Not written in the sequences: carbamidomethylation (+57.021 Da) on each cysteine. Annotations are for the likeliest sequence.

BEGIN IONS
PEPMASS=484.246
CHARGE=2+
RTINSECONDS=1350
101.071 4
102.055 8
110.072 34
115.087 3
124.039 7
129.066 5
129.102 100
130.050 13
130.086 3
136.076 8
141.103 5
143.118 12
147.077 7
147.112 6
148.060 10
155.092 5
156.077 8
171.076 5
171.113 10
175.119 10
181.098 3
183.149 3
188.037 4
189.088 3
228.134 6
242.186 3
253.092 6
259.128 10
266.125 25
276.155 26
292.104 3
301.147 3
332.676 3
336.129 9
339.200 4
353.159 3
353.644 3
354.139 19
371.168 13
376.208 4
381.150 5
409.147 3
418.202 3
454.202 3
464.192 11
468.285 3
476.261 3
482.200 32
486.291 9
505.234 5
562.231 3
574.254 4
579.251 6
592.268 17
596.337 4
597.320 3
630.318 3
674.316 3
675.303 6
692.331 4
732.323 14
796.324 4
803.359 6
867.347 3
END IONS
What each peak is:
| m/z | ion |
|---|---|
| 110.07 | imm(H) |
| 482.20 | b4 |
| 276.16 | y2 |
| 354.14 | b3 |
| 130.05 | y1-H2O |
| 464.19 | b4-H2O |
| 259.13 | y2-NH3 |
| 148.06 | y1 |
| 486.29 | y4 |
| 336.13 | b3-H2O |
| 102.06 | imm(E) |
| 579.25 | b5 |
| 675.30 | b6-NH3 |
| 381.15 | int. DHQ |
| 339.20 | int. QPI |
| 692.33 | b6 |
| 101.07 | imm(Q) |
| 596.34 | y5-H2O |
| 376.21 | y6 2+ |
| 476.26 | int. HQPI |
| 674.32 | b6-H2O |
| 597.32 | y5-NH3 |
| 189.09 | a2 |
| 562.23 | b5-NH3 |
| 454.20 | a4 |
| 468.29 | y4-H2O |
Suggested sequence: TDHQPIKE
Posterior probability: 99%
Could also be: none
Theoretical neutral mass: 966.4771 Da; Share of listed intensity explained: 42%; Backbone bonds with an ion: 6 of 7; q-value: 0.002; Cleavage: one end was not made by the enzyme; Order taken from the database: T1-D2

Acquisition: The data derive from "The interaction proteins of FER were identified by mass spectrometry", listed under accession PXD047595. The sample under study is from Arabidopsis thaliana. The sample: genotype: FER-GFP transgenic; treatment: FER-GFP pull-down. The proteins underwent trypsin digestion. Instrument: Q Exactive Plus; fragmentation: HCD.